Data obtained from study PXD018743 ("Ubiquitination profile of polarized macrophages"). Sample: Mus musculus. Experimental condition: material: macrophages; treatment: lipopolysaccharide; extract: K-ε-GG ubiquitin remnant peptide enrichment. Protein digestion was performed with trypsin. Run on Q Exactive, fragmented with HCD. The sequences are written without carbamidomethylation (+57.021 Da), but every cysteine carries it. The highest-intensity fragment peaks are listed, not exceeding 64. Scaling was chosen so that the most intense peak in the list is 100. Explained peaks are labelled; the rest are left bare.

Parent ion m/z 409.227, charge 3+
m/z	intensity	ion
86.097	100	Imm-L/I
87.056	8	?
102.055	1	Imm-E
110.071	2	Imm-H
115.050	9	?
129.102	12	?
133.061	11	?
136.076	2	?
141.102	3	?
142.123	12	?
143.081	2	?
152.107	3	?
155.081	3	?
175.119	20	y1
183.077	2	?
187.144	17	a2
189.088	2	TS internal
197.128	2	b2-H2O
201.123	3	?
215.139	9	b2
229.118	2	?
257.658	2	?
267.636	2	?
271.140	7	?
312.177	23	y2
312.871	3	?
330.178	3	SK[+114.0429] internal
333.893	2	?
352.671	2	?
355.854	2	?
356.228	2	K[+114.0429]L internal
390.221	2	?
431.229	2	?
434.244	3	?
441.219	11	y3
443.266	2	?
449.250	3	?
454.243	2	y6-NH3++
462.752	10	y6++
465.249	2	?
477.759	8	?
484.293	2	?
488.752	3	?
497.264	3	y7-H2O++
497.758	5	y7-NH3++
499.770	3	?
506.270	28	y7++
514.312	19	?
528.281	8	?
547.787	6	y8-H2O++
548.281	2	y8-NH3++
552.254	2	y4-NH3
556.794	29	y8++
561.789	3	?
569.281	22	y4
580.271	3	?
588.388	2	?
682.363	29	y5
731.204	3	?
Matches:
- LTSK[+114.0429]LQEHR - 0.99
Monoisotopic mass: 1224.6575 Da
Share of listed intensity explained: 68%
Cleavages seen: 8 of 8
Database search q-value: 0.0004
Source protein: GRB10-interacting GYF protein 2 (Gigyf2, Q6Y7W8)
Organism: Mus musculus
Observed mass: 1224.659 Da
Order taken from the database: none